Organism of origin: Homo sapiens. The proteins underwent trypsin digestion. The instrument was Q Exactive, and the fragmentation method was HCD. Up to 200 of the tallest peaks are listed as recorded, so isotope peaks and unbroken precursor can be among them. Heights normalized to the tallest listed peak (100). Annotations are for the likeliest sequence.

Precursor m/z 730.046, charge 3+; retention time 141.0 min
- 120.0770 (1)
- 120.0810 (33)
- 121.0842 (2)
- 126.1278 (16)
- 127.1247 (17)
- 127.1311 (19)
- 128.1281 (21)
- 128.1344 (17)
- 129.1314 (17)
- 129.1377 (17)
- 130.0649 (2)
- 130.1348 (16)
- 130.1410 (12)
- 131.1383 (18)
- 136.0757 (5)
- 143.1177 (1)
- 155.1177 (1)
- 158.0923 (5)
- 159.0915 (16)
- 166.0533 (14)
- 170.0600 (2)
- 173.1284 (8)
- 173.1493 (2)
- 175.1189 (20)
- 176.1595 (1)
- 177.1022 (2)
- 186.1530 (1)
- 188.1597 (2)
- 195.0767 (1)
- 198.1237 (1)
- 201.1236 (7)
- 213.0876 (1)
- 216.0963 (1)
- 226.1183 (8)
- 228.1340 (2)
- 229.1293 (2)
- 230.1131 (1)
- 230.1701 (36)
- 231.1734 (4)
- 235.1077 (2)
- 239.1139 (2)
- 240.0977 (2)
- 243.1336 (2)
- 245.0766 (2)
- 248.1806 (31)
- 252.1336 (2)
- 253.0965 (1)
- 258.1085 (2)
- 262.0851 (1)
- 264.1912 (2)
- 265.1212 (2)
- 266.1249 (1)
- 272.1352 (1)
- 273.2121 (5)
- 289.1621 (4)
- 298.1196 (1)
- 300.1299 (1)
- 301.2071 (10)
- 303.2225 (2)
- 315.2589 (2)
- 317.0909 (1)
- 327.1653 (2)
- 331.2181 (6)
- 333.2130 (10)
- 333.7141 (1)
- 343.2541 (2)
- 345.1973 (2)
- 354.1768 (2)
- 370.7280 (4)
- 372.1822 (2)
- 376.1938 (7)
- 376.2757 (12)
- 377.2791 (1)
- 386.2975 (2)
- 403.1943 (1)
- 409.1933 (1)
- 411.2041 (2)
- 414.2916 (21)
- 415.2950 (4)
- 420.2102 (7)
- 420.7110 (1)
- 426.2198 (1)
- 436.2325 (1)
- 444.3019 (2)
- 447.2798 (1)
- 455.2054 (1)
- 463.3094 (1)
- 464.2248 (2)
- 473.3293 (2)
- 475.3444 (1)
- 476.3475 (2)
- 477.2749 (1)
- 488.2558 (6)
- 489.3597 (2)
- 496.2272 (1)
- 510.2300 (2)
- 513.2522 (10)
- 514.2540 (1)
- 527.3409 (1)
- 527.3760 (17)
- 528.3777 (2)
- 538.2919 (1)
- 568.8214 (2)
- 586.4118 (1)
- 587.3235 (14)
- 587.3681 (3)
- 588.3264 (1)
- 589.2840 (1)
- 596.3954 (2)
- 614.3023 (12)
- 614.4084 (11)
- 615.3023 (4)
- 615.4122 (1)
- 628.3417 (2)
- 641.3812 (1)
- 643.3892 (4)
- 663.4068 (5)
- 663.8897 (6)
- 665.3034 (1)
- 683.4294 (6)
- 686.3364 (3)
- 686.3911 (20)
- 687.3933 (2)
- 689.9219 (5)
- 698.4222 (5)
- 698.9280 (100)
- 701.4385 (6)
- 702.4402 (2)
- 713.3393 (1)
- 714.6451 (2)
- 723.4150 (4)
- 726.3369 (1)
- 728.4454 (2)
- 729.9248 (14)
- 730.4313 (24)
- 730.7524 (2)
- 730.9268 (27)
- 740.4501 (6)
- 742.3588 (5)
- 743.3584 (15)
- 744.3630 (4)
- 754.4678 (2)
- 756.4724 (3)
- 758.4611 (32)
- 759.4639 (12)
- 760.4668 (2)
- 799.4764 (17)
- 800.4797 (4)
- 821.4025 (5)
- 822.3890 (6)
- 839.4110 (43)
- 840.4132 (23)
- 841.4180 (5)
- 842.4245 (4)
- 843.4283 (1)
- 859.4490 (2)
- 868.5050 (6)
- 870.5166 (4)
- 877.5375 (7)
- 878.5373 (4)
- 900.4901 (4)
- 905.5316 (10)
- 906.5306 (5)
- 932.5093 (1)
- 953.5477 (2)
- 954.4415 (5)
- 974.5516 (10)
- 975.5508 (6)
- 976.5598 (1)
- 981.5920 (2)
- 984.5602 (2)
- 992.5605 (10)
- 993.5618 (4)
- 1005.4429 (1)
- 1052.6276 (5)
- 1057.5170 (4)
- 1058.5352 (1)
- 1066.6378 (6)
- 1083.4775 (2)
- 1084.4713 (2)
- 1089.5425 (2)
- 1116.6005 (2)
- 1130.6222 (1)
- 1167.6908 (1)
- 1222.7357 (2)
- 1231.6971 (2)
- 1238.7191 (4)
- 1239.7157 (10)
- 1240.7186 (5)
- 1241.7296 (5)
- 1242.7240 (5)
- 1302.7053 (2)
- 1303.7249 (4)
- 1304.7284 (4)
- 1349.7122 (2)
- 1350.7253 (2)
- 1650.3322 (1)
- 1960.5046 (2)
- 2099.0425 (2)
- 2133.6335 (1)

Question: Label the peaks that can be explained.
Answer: 175.1189 is y1 +R | 289.1621 is y2 +N | 376.1938 is y3 +S | 513.2522 is y4 +H | 614.3023 is y5 +T | 742.3588 is y6 +Q | 839.4110 is y7 +P | 420.2102 is y7 2+ | 954.4415 is y8 +D | 1083.4775 is y9 +E | 301.2071 is b1 +[TMT6plex]-A | 414.2916 is b2 +L | 527.3760 is b3 +L | 614.4084 is b4 +S | 701.4385 is b5 +S | 758.4611 is b6 +G | 905.5316 is b7 +F | 992.5605 is b8 +S | 1349.7122 is b11 +LED | 158.0923 is y1-NH3 | 272.1352 is y2-NH3 | 496.2272 is y4-NH3 | 821.4025 is y7-H2O | 822.3890 is y7-NH3 | 411.2041 is y7-H2O 2+ | 596.3954 is b4-H2O | 683.4294 is b5-H2O | 740.4501 is b6-H2O | 974.5516 is b8-H2O | 273.2121 is a1 | 386.2975 is a2 | 586.4118 is a4 | 877.5375 is a7 | 327.1653 is PQT internal | 464.2248 is PQTH internal | 665.3034 is PQTHSN internal | 120.0810 is Imm-F | 230.1701 is cleaved tag | 126.1278 is reporter | 127.1247 is reporter | 127.1311 is reporter | 128.1281 is reporter | 128.1344 is reporter | 129.1314 is reporter | 129.1377 is reporter | 130.1348 is reporter | 130.1410 is reporter | 131.1383 is reporter | 121.0842 is Imm-F iso1 | 231.1734 is cleaved tag iso1 | 415.2950 is b2 iso1 | 420.7110 is y7 2+ iso1 | 514.2540 is y4 iso1 | 528.3777 is b3 iso1 | 615.3023 is y5 iso1 | 615.4122 is b4 iso1 | 702.4402 is b5 iso1 | 759.4639 is b6 iso1 | 760.4668 is b6 iso2 | 840.4132 is y7 iso1 | 841.4180 is y7 iso2 | 842.4245 is y7 iso3 | 878.5373 is a7 iso1 | 906.5306 is b7 iso1 | 975.5508 is b8-H2O iso1 | 976.5598 is b8-H2O iso2 | 993.5618 is b8 iso1 | 1084.4713 is y9 iso1 | 1350.7253 is b11 iso1

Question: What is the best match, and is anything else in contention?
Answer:
1. [TMT6plex]-ALLSSGFSLEDPQTHSNR (99%)

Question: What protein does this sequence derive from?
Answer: Heat shock protein HSP 90-beta (HSP90AB1, P08238), residues 662 to 679.

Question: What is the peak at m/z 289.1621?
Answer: What appears at m/z 289.1621 is y2, namely the last 2 residues (NR), charge 1+.

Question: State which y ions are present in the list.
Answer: y1, y2, y3, y4, y5, y6, y7, y8 and y9.

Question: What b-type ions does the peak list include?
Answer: b1, b2, b3, b4, b5, b6, b7, b8 and b11.